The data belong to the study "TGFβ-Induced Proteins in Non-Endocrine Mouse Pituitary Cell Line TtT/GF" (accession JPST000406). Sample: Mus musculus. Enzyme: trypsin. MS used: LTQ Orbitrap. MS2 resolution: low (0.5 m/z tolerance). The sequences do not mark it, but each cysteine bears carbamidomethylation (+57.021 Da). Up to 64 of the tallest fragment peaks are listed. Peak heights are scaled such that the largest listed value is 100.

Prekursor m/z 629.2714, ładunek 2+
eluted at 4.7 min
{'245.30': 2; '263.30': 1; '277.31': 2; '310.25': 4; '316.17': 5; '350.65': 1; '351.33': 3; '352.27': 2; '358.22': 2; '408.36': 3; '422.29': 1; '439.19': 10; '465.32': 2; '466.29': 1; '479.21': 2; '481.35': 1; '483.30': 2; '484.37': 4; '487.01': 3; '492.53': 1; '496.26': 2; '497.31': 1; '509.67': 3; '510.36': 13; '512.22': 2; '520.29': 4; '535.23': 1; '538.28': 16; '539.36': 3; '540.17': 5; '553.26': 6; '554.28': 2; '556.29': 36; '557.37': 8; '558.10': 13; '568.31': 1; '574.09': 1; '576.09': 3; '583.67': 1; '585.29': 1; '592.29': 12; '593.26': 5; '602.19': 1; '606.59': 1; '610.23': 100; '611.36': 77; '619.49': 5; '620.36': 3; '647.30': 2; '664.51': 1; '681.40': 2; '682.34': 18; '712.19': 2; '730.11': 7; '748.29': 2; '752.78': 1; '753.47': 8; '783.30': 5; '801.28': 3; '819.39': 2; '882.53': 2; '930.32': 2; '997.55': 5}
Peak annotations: 310.25 y2; 439.19 y3; 510.36 y4; 611.36 y5; 682.34 y6; 753.47 y7; 997.55 y9; 358.22 b3-H2O; 558.10 b5-H2O; 801.28 b8-H2O
Top candidate: EMDEAATAEER[Label:13C(6)] [0.99]
Chemical formula: C42[13C]6H78N14O23S | Theoretical neutral mass: 1256.5286 Da | Precursor mass error: -0.3 ppm | Intensity explained: 35% | Bond coverage: 7 of 10 | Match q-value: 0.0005 | Source protein: Eukaryotic translation initiation factor 4 gamma 1 (Eif4g1, Q6NZJ6) | Species: Mus musculus | Observed mass: 1256.528 Da | Stretches of unproven order: E1-M2, D3-E4, E10-R11